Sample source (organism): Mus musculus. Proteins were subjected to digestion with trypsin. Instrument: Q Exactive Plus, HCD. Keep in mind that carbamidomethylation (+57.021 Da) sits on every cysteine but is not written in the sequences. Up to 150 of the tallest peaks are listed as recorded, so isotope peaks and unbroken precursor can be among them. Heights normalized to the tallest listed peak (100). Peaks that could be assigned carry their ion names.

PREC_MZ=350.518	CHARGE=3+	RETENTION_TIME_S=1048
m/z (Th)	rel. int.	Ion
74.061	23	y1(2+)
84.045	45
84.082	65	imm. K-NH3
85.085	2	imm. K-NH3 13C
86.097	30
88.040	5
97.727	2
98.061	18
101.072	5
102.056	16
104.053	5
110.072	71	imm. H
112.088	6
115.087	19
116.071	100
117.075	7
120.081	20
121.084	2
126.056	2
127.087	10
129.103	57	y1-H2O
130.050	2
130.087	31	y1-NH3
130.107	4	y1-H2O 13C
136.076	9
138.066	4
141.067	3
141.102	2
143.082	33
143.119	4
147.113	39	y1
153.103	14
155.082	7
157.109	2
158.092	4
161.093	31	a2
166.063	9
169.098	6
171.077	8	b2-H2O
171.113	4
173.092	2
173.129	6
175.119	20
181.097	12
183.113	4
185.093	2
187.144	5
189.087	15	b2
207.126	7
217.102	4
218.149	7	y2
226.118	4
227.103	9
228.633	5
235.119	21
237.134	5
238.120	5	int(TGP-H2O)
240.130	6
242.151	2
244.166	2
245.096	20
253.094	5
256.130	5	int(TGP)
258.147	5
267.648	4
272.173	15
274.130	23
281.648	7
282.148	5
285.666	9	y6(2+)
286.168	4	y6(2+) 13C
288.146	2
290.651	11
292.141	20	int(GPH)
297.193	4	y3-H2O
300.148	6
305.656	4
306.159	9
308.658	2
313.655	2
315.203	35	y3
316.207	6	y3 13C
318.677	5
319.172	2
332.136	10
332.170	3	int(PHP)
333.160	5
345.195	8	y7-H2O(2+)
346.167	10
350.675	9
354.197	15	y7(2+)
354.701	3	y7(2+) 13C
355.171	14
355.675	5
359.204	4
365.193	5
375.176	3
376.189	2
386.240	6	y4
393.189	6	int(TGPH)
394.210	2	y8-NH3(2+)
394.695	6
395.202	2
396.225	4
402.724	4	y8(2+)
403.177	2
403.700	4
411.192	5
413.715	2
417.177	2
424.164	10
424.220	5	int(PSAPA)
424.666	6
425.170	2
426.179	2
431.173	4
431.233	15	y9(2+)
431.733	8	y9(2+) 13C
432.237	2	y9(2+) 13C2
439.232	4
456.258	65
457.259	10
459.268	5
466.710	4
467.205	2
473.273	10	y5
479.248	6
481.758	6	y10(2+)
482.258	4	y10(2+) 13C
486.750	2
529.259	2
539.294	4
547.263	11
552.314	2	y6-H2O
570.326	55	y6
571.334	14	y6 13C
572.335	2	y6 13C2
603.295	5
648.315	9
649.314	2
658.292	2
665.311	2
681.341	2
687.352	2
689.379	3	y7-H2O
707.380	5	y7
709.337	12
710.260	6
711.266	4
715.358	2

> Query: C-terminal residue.
K, that is, lysine.

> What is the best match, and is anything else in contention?
- STGPHPSAPAK (prob. 99%)

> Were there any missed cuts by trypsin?
Count: 0.